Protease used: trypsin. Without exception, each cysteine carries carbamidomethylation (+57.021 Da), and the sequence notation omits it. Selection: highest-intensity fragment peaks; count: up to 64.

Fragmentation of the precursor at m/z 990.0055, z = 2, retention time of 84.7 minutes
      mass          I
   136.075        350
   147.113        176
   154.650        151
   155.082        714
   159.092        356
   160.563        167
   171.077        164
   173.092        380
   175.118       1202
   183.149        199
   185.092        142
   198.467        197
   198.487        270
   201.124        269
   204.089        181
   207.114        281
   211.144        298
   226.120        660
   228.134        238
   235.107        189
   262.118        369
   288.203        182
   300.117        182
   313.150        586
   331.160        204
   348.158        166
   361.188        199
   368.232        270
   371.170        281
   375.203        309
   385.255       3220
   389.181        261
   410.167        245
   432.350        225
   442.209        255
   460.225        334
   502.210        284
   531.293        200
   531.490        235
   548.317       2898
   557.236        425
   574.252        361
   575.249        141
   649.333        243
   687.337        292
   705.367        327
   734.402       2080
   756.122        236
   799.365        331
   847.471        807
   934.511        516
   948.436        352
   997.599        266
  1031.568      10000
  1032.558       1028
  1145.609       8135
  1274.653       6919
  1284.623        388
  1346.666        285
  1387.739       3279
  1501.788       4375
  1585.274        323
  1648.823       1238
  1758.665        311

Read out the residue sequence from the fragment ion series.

Charge 2+ and m/z 990.0055 put the neutral mass of the precursor at 1977.996 Da.

y-ion series, C-terminus onward, starting at 19.018 (water plus a proton):
y1 175.118: +156.100 = R
y2 288.203: +113.085 = L/I
y3 385.255: +97.052 = P
y4 548.317: +163.062 = Y
y5 734.402: +186.085 = W
y6 847.471: +113.069 = L/I
y7 934.511: +87.040 = S
y8 1031.568: +97.057 = P
y9 1145.609: +114.041 = N
y10 1274.653: +129.044 = E
y11 1387.739: +113.086 = L/I
y12 1501.788: +114.049 = N
Subtracting the last y ion from MH+: 477.22 = unidentified residues

For the b series, read from the N-terminus and start from a proton (1.007):
b2 173.092: +172.085 = a gap that fits A + T (order open)
b4 331.160: +158.068 = a gap that fits A + S, or G + T (order open)
b ion 705.367: +374.207 = unidentified residues
b ion 948.436: +243.069 = a gap that fits D + Q, or E + N (order open)

Across the two ladders, b 331.160 to the complement of y 1501.788: 147.06 = F

Reading, N- to C-terminus: {172.085}{158.068}FNLENPSLWYPLR (unresolved stretches are given as masses). Mass does not tell L from I, so L stands for either.

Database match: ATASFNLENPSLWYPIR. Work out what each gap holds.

AT weighs 172.085, for the gap of 172.085.
AS weighs 158.069, for the gap of 158.068.
Total: 1977.995 Da calculated, 1977.996 Da from the precursor.

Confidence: 99%
Assignments: imm Y at 136.08, b2-H2O at 155.08, imm W at 159.09, b2 at 173.09, y1 at 175.12, int(PI-CO) at 183.15, int(PS) at 185.09, int(SL) at 201.12, int(SF-CO) at 207.11, int(PI) at 211.14, b3-H2O at 226.12, int(NL) at 228.13, int(SF) at 235.11, int(FN) at 262.12, y2 at 288.20, b4-H2O at 313.15, b4 at 331.16, y3-NH3 at 368.23, int(FNL) at 375.20, y3 at 385.26, b5-H2O at 460.23, y4-NH3 at 531.29, y4 at 548.32, b6-H2O at 574.25, b6-NH3 at 575.25, b7-H2O at 687.34, b7 at 705.37, y5 at 734.40, y6 at 847.47, y7 at 934.51, b9 at 948.44, y8 at 1031.57, y9 at 1145.61, y10 at 1274.65, y11 at 1387.74, y12 at 1501.79, y13 at 1648.82